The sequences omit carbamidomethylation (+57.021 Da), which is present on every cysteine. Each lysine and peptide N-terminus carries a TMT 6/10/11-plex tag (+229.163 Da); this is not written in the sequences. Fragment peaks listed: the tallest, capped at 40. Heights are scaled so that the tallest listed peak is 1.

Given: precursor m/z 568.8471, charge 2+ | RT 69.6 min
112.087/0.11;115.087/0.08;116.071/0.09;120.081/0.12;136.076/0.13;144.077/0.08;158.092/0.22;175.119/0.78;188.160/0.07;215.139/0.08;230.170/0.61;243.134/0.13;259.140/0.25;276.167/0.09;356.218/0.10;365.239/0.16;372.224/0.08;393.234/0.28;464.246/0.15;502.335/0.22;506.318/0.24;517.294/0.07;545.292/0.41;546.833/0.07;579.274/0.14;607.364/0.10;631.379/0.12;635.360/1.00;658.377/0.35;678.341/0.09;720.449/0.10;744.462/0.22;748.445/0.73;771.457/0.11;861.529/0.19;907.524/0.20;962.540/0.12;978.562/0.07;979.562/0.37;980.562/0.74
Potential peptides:
  YIELLTR, probability 99%
Formula: C50[13C]4H90N11[15N]O14; Theoretical neutral mass: 1135.6804 Da; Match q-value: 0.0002; Protein match: Desmoplakin (DSP, P15924); Organism: Homo sapiens; Observed mass: 1135.680 Da; Stretches of unproven order: none
Marked peaks: 175.119 = y1, 276.167 = y2, 502.335 = y4, 631.379 = y5, 744.462 = y6, 393.234 = b1, 506.318 = b2, 635.360 = b3, 748.445 = b4, 861.529 = b5, 158.092 = y1-NH3, 259.140 = y2-NH3, 372.224 = y3-NH3, 365.239 = a1, 607.364 = a3, 720.449 = a4, 215.139 = int LT, 243.134 = int IE, 356.218 = int IEL, 112.087 = imm R-NH3, 136.076 = imm Y, 230.170 = tag ion

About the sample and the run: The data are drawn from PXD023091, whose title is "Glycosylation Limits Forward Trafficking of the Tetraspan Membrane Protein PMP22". The sample material stems from Homo sapiens. Conditions of this sample: strain: HEK293; material: cell lysate; treatment: anti-myc co-immunoprecipitation (PMP22 bait); extract: anti-myc immunoprecipitate; method: TMT 6-plex, MudPIT LC-MS/MS. Proteins were cut into peptides with trypsin. Fragment ions were generated by HCD.